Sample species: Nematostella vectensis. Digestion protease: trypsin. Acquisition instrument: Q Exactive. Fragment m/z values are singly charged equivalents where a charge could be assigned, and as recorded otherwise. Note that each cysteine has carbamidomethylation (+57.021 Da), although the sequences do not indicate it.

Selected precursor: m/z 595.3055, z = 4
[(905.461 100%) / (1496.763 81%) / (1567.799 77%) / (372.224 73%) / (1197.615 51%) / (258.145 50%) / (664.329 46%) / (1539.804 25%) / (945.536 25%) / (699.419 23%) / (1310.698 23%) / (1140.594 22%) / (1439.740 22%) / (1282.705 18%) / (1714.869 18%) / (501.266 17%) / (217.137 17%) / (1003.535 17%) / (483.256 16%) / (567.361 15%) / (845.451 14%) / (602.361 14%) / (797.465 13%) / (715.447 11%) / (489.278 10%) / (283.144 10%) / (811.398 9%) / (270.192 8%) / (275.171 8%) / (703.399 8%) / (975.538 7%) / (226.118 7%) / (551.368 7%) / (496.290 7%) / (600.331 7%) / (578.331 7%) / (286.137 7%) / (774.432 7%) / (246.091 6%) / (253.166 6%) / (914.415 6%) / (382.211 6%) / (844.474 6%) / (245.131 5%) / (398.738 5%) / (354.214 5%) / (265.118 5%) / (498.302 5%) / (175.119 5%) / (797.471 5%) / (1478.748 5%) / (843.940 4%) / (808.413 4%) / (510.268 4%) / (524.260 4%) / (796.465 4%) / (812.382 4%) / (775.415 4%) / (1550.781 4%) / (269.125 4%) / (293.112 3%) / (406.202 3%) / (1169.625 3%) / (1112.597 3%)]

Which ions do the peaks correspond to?
y(3) (275.17), y(4) (372.22), y(5) (501.27), y(6) (664.33), y(7) (811.40), y(7)(2+) (406.20), b(8) (1003.54), b(9) (1140.59), b(10) (1197.62), b(11) (1310.70), b(12) (1439.74), b(13) (1496.76), b(14) (1567.80), b(15) (1714.87), y(3)-NH3 (258.15), y(4)-H2O (354.21), y(5)-H2O (483.26), b(13)-H2O (1478.75), b(14)-NH3 (1550.78), a(8) (975.54), a(9) (1112.60), a(10) (1169.63), a(11) (1282.71), a(14) (1539.80), int PGA (226.12), int YE-CO (265.12), int YE (293.11)

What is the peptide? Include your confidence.
WRYPSLSIHGIEGAFYEPGAK
Conf.: 99%
Runners-up: none

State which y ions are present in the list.
y3, y4, y5, y6 and y7.